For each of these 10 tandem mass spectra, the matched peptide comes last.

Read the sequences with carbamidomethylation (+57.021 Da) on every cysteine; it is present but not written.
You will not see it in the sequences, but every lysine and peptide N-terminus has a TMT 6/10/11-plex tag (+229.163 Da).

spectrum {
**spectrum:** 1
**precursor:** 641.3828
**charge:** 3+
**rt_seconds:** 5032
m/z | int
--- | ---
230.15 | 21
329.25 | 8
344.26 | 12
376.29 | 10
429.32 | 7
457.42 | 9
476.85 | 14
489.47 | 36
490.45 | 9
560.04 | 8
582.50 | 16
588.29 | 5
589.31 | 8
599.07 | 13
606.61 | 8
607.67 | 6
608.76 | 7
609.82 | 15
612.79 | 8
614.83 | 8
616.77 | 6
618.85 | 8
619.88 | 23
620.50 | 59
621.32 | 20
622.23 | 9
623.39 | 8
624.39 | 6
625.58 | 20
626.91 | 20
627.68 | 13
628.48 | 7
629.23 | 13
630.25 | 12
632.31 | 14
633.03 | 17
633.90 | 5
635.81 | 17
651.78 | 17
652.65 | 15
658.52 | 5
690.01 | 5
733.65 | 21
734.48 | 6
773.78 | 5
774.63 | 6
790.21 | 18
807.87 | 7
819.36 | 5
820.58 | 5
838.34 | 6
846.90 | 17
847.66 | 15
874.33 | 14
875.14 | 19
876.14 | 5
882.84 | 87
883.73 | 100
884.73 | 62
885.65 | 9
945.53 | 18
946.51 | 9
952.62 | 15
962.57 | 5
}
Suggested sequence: NISNTGEKPFK (confident, 99%)
Modified residues: only the fixed ones
Formula: C78[13C]12H147N18[15N]3O24
Order not fixed by the main ion series: G6-E7, P9-F10
Peak annotations: 344.26: b1 | 376.29: y1 | 429.32: a2 | 457.42: b2 | 489.47: y9^3 or y4^2 | 582.50: y6^2 | 620.50: y3 | 621.32: y3 isotope | 633.03: y7^2 | 651.78: b8^2 | 658.52: b4 | 690.01: y8^2 | 733.65: y9^2 | 790.21: y10^2 | 945.53: b7 | 946.51: b7 isotope

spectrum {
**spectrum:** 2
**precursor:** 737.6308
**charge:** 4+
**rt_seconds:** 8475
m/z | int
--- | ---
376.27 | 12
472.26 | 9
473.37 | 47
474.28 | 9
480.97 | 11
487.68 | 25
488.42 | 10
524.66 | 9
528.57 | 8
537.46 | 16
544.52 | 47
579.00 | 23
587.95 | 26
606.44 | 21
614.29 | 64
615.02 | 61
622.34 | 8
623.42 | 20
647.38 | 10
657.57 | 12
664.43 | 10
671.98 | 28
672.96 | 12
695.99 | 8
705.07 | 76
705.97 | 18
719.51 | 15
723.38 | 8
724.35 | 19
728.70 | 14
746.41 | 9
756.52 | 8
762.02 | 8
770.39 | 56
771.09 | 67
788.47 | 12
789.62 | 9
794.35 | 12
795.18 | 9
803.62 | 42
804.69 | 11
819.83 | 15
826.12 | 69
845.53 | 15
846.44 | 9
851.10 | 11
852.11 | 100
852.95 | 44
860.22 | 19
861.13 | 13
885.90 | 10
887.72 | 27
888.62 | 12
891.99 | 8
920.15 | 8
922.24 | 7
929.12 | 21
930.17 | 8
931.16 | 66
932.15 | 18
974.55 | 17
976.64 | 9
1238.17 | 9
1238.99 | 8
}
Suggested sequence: DFPGAAGEISAYGPGLVSIAVVQDGDGR (fairly confident, 90%)
Modified residues: only the fixed ones
Formula: C127[13C]4H204N33[15N]O43
Order not fixed by the main ion series: D1-A6, G7-E8, G13-V21, Q23-R28
Peak annotations: 544.52: b9^2 | 647.38: y6 | 705.07: b12^2 | 746.41: y7 | 770.39: y16^2 | 788.47: b6 | 845.53: b7 or y8 | 852.11: y17^2 | 887.72: y18^2 | 922.24: y19-H2O^2 | 931.16: y19^2 | 974.55: b8

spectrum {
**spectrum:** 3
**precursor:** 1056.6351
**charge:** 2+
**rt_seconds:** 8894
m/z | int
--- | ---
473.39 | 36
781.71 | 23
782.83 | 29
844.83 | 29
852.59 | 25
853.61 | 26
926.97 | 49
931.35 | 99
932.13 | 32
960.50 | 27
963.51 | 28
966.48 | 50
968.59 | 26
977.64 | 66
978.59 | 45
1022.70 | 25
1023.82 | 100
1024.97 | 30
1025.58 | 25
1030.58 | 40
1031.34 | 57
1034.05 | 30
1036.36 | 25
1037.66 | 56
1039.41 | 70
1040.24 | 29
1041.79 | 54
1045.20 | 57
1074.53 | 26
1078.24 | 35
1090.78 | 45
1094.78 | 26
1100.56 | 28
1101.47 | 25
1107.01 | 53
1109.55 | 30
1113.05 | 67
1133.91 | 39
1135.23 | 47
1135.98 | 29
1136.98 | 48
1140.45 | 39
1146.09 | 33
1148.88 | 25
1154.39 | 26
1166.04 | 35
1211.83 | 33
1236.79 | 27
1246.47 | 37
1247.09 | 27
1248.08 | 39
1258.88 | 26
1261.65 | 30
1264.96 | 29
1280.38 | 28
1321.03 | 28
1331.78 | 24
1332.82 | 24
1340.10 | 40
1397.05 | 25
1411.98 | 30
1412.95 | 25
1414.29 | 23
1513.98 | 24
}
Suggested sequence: QLETFELGLAPIAVILR (fairly confident, 90%)
Modified residues: only the fixed ones
Formula: C96[13C]4H167N22[15N]O26
Order not fixed by the main ion series: Q1-T4, G8-L9, P11-R17
Peak annotations: 781.71: y7 | 852.59: y8 | 960.50: b6-NH3 | 977.64: b6 | 978.59: b6 isotope | 1022.70: y10 | 1090.78: b7 | 1264.96: y12 | 1331.78: b10 | 1332.82: b10 isotope | 1411.98: y13 | 1412.95: y13 isotope

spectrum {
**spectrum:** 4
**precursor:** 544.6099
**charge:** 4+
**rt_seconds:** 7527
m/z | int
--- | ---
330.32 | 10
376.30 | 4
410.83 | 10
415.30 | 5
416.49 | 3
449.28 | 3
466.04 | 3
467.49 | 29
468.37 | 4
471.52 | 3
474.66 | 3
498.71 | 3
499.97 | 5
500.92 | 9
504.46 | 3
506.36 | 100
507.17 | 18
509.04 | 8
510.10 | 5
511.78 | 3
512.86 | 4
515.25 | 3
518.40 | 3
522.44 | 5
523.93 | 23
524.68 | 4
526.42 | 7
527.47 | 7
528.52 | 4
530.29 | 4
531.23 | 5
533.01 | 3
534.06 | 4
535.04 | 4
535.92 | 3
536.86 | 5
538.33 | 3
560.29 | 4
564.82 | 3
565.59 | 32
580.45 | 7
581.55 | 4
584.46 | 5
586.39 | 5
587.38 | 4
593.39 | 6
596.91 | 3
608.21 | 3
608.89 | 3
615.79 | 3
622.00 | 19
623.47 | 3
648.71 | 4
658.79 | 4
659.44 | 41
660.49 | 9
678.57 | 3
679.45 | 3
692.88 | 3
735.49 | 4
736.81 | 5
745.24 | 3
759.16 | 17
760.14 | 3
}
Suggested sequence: HLILNLILKPGEK (confident, 99%)
Modified residues: only the fixed ones
Formula: C94[13C]12H182N21[15N]3O23
Order not fixed by the main ion series: H1-I3, L4-N5, L8-K9, P10-E12
Peak annotations: 330.32: y4^2 | 376.30: y1 | 410.83: b5^2 | 467.49: b6^2 | 506.36: b9^3 | 523.93: b7^2 | 565.59: y6^2 | 593.39: b3 | 622.00: y7^2 | 659.44: y4 | 660.49: y4 isotope | 759.16: b9^2

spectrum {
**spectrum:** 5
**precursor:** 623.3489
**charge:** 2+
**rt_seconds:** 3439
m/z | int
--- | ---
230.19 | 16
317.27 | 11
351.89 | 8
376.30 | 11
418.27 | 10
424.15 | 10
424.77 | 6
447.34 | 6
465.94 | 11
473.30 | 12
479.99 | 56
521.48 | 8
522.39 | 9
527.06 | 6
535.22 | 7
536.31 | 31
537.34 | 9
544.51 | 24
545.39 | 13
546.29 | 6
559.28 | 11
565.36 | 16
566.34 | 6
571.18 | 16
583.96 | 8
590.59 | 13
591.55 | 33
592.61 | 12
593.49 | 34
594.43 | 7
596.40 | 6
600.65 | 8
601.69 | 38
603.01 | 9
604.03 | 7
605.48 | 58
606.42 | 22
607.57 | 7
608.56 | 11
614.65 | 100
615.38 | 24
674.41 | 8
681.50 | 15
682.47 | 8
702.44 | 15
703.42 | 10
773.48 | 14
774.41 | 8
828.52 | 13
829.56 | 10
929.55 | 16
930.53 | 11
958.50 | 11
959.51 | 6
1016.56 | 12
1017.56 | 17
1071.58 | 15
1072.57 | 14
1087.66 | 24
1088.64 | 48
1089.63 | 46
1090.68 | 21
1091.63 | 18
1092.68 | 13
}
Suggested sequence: STFHAGQLR (confident, 99%)
Modified residues: only the fixed ones
Formula: C52[13C]4H89N16[15N]O15
Order not fixed by the main ion series: G6-Q7
Peak annotations: 317.27: b1 | 351.89: b4^2 | 418.27: b2 | 473.30: y4 | 479.99: b7^2 | 536.31: b8^2 | 544.51: y5 | 565.36: b3 | 566.34: b3 isotope | 614.65: precursor-H2O^2 | 674.41: a4 | 681.50: y6 | 682.47: y6 isotope | 702.44: b4 | 773.48: b5 | 774.41: b5 isotope | 828.52: y7 | 929.55: y8 | 930.53: y8 isotope | 958.50: b7 | 959.51: b7 isotope | 1071.58: b8

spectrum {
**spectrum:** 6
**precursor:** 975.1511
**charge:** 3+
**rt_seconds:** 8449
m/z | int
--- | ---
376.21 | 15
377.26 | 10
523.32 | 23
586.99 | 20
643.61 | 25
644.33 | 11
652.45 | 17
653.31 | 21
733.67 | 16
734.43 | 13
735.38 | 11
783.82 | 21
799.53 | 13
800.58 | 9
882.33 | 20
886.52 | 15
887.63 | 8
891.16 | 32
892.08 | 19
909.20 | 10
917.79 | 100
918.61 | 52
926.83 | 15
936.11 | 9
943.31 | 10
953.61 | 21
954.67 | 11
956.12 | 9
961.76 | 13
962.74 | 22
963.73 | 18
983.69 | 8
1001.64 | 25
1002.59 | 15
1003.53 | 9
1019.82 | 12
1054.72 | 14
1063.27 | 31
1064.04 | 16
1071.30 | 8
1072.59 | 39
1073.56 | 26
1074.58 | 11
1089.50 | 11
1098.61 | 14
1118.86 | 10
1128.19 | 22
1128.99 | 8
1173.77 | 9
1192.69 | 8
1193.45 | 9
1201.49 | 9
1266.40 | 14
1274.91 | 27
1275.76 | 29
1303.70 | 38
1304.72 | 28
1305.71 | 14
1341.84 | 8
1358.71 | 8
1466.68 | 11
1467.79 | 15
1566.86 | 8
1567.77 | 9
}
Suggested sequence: EIQDDMQTLYVNTAADSFEFK (confident, 99%)
Modified residues: only the fixed ones
Formula: C124[13C]8H201N27[15N]2O43S
Order not fixed by the main ion series: E1-Q7, T8-L9, N12-T13
Peak annotations: 376.21: y1 | 523.32: y2 | 652.45: y3 | 799.53: y4 | 886.52: y5 | 887.63: y5 isotope | 891.16: b13^2 | 909.20: y14-H2O^2 | 917.79: y14^2 or b14-H2O^2 | 926.83: b14^2 | 1001.64: y6 | 1002.59: y6 isotope | 1019.82: b16^2 | 1063.27: b17^2 | 1072.59: y7 | 1073.56: y7 isotope | 1089.50: b7 | 1303.70: b9 | 1304.72: b9 isotope | 1341.84: y10-NH3 | 1358.71: y10 | 1466.68: b10

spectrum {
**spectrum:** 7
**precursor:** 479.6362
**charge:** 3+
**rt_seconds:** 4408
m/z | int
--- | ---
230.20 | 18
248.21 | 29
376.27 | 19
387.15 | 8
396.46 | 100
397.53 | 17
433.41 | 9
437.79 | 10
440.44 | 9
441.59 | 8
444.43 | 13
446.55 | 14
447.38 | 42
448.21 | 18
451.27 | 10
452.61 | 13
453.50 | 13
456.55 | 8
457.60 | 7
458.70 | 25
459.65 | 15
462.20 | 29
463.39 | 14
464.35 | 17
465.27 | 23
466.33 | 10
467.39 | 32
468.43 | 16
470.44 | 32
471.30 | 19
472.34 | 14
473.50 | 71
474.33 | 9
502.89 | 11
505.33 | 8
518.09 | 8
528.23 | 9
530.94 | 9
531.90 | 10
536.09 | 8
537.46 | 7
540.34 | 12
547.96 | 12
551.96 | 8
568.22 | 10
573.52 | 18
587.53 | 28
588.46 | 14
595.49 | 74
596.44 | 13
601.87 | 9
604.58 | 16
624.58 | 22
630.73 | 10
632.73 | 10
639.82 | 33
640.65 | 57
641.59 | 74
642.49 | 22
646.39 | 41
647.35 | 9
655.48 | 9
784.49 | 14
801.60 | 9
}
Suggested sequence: FKLQSLSR (fairly confident, 85%)
Modified residues: only the fixed ones
Formula: C60[13C]8H115N15[15N]2O16
Order not fixed by the main ion series: K2-Q4, L6-R8
Peak annotations: 462.20: y4 | 530.94: y7^2 | 531.90: b5^2

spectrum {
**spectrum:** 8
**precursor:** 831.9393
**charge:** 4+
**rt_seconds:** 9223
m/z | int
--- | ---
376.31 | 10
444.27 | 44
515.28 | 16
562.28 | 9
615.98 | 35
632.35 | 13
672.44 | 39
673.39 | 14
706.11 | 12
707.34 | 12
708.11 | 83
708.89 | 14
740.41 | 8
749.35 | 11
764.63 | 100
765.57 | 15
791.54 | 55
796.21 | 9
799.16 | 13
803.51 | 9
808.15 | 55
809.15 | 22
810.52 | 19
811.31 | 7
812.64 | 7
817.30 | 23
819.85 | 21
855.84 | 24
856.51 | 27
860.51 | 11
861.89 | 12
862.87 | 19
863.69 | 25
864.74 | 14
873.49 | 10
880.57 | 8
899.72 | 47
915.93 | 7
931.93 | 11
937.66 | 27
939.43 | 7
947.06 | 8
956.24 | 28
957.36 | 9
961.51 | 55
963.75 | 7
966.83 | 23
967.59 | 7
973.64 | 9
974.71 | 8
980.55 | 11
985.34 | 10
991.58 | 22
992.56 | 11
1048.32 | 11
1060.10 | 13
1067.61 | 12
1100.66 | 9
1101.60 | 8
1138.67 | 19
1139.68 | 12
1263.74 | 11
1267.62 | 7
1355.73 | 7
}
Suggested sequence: M[+15.9949]ALDALLQEIALSEPQLCEVLQVAGPDR (fairly confident, 90%)
Modified residues: oxidation on M1
Formula: C141[13C]4H243N36[15N]O47S2
Order not fixed by the main ion series: M1-L6, Q8-E9, P15-Q16, L17-V23, G25-R28
Peak annotations: 444.27: y4 | 515.28: y5 | 615.98: b9^2 | 672.44: b10^2 | 708.11: b11^2 | 764.63: b12^2 | 791.54: y14^2 | 808.15: b13^2 | 860.51: b6 | 863.69: b14-H2O^2 | 899.72: y16^2 | 956.24: y17^2 | 973.64: b7 | 985.34: b16^2 | 991.58: y18^2 | 1048.32: y19^2

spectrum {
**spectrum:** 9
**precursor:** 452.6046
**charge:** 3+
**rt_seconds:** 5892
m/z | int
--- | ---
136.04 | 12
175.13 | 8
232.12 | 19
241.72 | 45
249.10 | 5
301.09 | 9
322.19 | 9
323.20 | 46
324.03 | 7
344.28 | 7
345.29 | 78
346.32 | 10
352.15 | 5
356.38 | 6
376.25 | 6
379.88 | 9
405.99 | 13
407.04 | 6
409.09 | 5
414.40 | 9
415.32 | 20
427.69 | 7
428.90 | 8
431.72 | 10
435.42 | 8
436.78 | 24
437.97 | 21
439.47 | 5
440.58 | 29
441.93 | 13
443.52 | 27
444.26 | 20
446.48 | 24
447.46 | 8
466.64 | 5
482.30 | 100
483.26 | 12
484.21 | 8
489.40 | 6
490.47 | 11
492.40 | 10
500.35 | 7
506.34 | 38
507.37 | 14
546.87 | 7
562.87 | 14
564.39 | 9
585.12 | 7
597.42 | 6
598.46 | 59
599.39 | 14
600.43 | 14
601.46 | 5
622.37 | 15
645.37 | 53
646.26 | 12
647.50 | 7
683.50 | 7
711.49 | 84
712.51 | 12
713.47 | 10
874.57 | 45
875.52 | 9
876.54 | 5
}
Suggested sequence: LTPGLYHLGR (confident, 99%)
Modified residues: only the fixed ones
Formula: C60[13C]4H103N16[15N]O15
Order not fixed by the main ion series: L1-T2, P3-G4
Peak annotations: 136.04: Imm-Y | 175.13: y1 | 232.12: y2 | 241.72: y4^2 | 323.20: y5^2 | 345.29: y3 | 356.38: b5^2 | 379.88: y6^2 | 428.90: b6-H2O^2 | 444.26: b2 | 482.30: y4 | 483.26: y4 isotope | 506.34: b7^2 | 562.87: b8^2 | 598.46: b4 | 599.39: b4 isotope | 645.37: y5 | 646.26: y5 isotope | 711.49: b5 | 712.51: b5 isotope | 874.57: b6 | 875.52: b6 isotope

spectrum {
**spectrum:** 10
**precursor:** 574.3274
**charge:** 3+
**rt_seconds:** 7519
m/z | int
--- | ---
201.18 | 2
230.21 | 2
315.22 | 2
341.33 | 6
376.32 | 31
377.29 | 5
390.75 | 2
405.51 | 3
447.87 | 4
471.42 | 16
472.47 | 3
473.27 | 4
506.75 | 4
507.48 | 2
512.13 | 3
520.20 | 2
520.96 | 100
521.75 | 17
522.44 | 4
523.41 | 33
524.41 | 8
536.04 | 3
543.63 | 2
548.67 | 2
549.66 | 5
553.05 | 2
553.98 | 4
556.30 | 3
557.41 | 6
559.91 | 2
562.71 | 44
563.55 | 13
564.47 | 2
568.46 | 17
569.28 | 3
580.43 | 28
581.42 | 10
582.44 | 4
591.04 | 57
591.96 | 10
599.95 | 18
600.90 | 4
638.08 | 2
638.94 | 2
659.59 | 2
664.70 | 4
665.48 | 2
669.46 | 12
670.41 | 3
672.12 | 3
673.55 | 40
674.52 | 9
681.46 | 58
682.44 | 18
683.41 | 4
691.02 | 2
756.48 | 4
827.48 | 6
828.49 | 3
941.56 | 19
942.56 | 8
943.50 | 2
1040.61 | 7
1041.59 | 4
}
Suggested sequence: YYISANVTGFK (confident, 99%)
Modified residues: only the fixed ones
Formula: C76[13C]8H127N15[15N]2O21
Order not fixed by the main ion series: Y1-Y2
Peak annotations: 341.33: y4^2 | 376.32: y1 | 377.29: y1 isotope | 447.87: y6^2 | 471.42: b6^2 | 520.96: b7^2 | 523.41: y2 | 524.41: y2 isotope | 556.30: b2 | 568.46: precursor-H2O^3 | 580.43: y3 | 581.42: y3 isotope | 591.04: b9-H2O^2 | 599.95: b9^2 | 669.46: b3 | 670.41: b3 isotope | 673.55: b10^2 | 681.46: y4 | 682.44: y4 isotope | 756.48: b4 | 827.48: b5 | 828.49: b5 isotope | 941.56: b6 | 942.56: b6 isotope | 1040.61: b7 | 1041.59: b7 isotope

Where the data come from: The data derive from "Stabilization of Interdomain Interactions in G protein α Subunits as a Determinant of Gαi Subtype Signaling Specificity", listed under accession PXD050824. Sample source (organism): Homo sapiens. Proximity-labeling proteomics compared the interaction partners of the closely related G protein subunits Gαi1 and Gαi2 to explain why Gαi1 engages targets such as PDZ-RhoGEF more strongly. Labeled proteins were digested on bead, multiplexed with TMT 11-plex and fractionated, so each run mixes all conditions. Digestion was done with trypsin. The measurements used Orbitrap Fusion as the mass spectrometer and CID for fragmentation. MS2 resolution: low (0.5 m/z tolerance).